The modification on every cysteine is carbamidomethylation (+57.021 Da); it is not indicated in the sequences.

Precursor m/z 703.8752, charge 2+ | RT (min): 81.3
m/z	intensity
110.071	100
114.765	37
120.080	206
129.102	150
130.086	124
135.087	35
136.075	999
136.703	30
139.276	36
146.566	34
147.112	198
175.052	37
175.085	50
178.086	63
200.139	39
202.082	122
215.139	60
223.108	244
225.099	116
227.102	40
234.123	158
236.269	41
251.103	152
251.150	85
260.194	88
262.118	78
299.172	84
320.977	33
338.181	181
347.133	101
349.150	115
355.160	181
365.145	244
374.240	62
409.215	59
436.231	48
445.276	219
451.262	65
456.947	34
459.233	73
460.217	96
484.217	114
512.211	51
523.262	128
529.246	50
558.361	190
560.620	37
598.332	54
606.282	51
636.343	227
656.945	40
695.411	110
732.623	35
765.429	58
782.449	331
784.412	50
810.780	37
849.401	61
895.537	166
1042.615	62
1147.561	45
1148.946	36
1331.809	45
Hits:
- YSNFISHLANIK [99%]
Modified residues: none | Elemental formula: C65H99N17O18 | Precursor error: +0.3 ppm | Bonds covered: 10 of 11 | From protein: Carbonic anhydrase 6 (CA6, P23280) | Position in protein: 177-188 | Species: Homo sapiens
Interpreted peaks: 147.112 -> y(1), 260.194 -> y(2), 374.240 -> y(3), 445.276 -> y(4), 558.361 -> y(5), 695.411 -> y(6), 782.449 -> y(7), 895.537 -> y(8), 1042.615 -> y(9), 251.103 -> b(2), 365.145 -> b(3), 512.211 -> b(4), 849.401 -> b(7), 1147.561 -> b(10), 129.102 -> y(1)-H2O, 130.086 -> y(1)-NH3, 765.429 -> y(7)-NH3, 347.133 -> b(3)-H2O, 223.108 -> a(2), 484.217 -> a(4), 202.082 -> internal-SN, 225.099 -> internal-SH, 234.123 -> internal-NF-CO, 251.150 -> internal-HL, 262.118 -> internal-NF, 299.172 -> internal-LAN, 338.181 -> internal-ISH, 349.150 -> internal-SNF, 436.231 -> internal-HLAN, 110.071 -> immonium H, 120.080 -> immonium F, 136.075 -> immonium Y

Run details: Sample: Homo sapiens. The peptide ions were fragmented by HCD.